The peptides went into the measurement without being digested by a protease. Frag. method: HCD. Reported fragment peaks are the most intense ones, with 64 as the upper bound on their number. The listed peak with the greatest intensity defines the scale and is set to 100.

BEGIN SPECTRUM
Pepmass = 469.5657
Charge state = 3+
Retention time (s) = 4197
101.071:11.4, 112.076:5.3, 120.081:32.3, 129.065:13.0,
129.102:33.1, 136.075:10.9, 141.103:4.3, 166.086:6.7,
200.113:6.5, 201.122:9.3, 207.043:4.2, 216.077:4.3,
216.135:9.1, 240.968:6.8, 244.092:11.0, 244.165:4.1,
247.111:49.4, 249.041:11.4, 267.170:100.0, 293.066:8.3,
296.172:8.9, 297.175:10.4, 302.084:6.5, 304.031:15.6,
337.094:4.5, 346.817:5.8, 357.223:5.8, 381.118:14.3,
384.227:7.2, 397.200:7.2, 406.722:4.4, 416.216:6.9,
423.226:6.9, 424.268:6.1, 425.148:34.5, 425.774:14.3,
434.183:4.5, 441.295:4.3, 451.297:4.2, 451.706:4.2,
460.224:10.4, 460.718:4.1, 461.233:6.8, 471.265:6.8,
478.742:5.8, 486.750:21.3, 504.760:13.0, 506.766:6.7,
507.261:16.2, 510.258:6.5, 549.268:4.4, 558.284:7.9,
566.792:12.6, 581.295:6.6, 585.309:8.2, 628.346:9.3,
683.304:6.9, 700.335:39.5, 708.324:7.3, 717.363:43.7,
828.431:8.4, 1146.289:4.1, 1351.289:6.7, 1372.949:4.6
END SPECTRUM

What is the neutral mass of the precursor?
By the relation M = (m/z − 1.00728) × 3, M is 1405.675 Da.

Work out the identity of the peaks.
- 101.071: immonium Q
- 120.081: immonium F
- 247.111: y2
- 357.223: b3
- 471.265: b5
- 478.742: b9++
- 507.261: b10++
- 585.309: b6
- 683.304: b7-NH3
- 700.335: b7
- 828.431: b8

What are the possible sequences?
{"RISGGNDKQGFPM": "99%"}